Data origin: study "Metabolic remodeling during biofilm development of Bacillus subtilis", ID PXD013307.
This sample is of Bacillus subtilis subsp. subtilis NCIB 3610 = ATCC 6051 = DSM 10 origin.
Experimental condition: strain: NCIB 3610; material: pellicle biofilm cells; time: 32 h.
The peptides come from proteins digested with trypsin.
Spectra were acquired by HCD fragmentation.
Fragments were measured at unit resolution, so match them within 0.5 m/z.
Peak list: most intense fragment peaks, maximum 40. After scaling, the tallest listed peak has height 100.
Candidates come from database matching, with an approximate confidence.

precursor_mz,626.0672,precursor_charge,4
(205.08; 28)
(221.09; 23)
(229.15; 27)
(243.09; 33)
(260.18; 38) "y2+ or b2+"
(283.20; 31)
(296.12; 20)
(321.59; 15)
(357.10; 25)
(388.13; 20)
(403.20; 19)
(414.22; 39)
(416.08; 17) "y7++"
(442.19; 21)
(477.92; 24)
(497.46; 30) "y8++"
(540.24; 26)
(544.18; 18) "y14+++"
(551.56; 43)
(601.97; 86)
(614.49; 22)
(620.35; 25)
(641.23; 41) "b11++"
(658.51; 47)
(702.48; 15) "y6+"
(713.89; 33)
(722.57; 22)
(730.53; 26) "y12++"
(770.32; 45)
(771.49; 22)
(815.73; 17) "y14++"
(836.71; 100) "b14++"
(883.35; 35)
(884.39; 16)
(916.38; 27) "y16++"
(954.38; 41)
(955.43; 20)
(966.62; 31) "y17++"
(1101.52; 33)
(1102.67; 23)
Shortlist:
#1 VC[Carbamidomethyl]YFTSNGITHIDYKDVDLLK	90%
Formula: C113H173N27O35S
Calculated mass: 2500.2308 Da
Mass error: +3.5 ppm
Explained intensity: 29%
Cleavages seen: 8 of 20
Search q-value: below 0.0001
From protein: Small ribosomal subunit protein bS18 (rpsR, P21475)
Protein positions: 15-35
Observed mass: 2500.240 Da
Residues whose order the peaks leave open: V1-F4, S6-N7, G8-I9, T10-H11, I12-D13, D16-K21